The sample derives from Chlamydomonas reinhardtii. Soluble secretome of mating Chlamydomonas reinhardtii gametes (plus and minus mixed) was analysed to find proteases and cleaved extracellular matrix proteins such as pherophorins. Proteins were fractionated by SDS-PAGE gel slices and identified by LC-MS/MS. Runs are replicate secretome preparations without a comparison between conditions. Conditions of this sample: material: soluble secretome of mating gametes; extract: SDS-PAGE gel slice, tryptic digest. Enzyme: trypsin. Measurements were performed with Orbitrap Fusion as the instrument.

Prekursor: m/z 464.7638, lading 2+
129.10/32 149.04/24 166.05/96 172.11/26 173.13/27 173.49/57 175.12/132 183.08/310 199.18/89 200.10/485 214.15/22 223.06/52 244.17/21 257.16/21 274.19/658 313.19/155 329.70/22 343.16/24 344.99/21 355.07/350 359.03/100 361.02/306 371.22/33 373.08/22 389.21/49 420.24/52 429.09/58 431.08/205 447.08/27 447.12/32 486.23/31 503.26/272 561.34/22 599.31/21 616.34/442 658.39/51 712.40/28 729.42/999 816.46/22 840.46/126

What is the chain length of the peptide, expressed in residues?
8 residues in total.

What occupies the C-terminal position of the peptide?
R = arginine.

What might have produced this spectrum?
1. AQLINDVR | 0.99

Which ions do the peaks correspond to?
172.11 -> a2, 175.12 -> y1, 183.08 -> b2-NH3, 200.10 -> b2, 257.16 -> y2-NH3, 274.19 -> y2, 313.19 -> b3, 343.16 -> internal IND, 389.21 -> y3, 420.24 -> y7-H2O++, 486.23 -> y4-NH3, 503.26 -> y4, 599.31 -> y5-NH3, 616.34 -> y5, 712.40 -> y6-NH3, 729.42 -> y6, 840.46 -> y7-NH3

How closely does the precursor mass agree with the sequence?
By calculation the m/z is 464.7642, which means an error of -0.8 ppm.

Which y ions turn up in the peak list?
y1, y2, y3, y4, y5 and y6.